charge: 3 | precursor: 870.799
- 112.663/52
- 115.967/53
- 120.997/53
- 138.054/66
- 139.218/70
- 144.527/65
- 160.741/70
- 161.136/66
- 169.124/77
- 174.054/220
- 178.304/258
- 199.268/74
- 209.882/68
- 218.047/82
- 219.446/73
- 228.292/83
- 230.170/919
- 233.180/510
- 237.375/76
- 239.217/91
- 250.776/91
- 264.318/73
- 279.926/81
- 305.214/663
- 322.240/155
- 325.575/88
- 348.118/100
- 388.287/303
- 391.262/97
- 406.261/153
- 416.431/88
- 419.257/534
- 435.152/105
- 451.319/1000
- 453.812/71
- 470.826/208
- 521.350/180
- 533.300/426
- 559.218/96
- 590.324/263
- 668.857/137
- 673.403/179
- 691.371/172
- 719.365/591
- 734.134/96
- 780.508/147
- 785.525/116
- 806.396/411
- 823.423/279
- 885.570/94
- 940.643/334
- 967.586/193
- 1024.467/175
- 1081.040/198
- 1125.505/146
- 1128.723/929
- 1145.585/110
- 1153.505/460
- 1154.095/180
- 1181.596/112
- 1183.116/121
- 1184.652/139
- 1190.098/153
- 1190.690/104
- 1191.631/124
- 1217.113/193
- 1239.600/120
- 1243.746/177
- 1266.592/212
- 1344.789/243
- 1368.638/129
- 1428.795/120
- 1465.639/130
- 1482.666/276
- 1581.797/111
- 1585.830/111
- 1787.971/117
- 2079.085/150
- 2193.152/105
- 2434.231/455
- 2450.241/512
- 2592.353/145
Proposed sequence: (+304.21)-NNGESW(+31.99)ELTDSTGK(+304.21)K(+304.21)
Chance of being right: 0.90
Modifications: a TMTpro tag on the N-terminus, dioxidation on W6, a TMTpro tag on K14 and a TMTpro tag on K15
Calculated mass: 2609.3755 Da
Share of listed intensity explained: 47%
Annotation: y(1) at 451.319, y(5) at 1128.723, intact tag at 305.214, b(4) at 719.365, b(1) at 419.257, b(7) at 1153.505, b(2) at 533.300, b(5) at 806.396, y(3) at 940.643, b(10) at 1482.666, b(3) at 590.324, y(7) at 1344.789, b(8) at 1266.592, y(3)^2 at 470.826, y(4)^2 at 521.350, y(6) at 1243.746, b(6) at 1024.467, a(4) at 691.371, a(7) at 1125.505, b(10)-NH3 at 1465.639, y(10)-NH3 at 1787.971, internal ESW(+31.99) at 435.152, internal W(+31.99)E at 348.118, a(1) at 391.262

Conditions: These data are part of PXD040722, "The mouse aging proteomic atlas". The sample comes from Mus musculus. Sample conditions: strain: C57BL/6J; genotype: wild type; mixed in run: ages 6, 15, 24 and 30 months. Proteolysis was carried out with trypsin. Instrument for these spectra: Orbitrap Fusion Lumos.